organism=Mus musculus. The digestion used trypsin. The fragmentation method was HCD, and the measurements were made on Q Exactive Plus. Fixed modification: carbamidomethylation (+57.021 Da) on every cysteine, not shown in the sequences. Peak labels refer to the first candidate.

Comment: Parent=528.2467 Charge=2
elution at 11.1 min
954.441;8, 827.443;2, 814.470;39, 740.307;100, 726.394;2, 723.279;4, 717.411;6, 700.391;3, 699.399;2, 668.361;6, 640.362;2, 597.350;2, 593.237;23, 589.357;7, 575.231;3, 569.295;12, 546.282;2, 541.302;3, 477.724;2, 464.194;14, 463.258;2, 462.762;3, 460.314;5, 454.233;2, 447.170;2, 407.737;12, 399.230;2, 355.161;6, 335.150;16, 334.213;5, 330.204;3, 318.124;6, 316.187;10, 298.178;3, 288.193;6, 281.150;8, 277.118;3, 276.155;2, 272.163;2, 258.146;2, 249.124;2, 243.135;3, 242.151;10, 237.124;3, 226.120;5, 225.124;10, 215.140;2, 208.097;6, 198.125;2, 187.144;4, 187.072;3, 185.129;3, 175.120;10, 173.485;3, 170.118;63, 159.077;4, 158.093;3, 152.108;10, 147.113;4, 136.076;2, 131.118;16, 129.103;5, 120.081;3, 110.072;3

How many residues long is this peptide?
Number of residues: 7.

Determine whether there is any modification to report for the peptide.
Yes. On the peptide: hydroxyisobutyrylation on K2.

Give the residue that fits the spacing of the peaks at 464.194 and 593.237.
The residue matching the gap of 129.043 is glutamate (E), residue mass 129.043.

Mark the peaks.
[(175.120, "y1 +R"), (335.150, "y2 +C"), (464.194, "y3 +E"), (593.237, "y4 +E"), (740.307, "y5 +F"), (954.441, "y6 +K[hydroxyisobutyryl]"), (477.724, "y6++"), (316.187, "b2 +TK[hydroxyisobutyryl]"), (463.258, "b3 +F"), (158.093, "y1-NH3"), (318.124, "y2-NH3"), (447.170, "y3-NH3"), (575.231, "y4-H2O"), (723.279, "y5-NH3"), (298.178, "b2-H2O"), (288.193, "a2"), (249.124, "int. FE-CO"), (277.118, "int. FE"), (120.081, "imm F")]

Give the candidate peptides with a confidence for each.
1. TK[hydroxyisobutyryl]FEECR (90%)

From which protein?
Ran-specific GTPase-activating protein (Ranbp1, P34022), residues 153 to 159.

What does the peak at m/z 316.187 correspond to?
The peak at m/z 316.187 is the ion b2, which here means the first 2 residues (TK), charge 1+.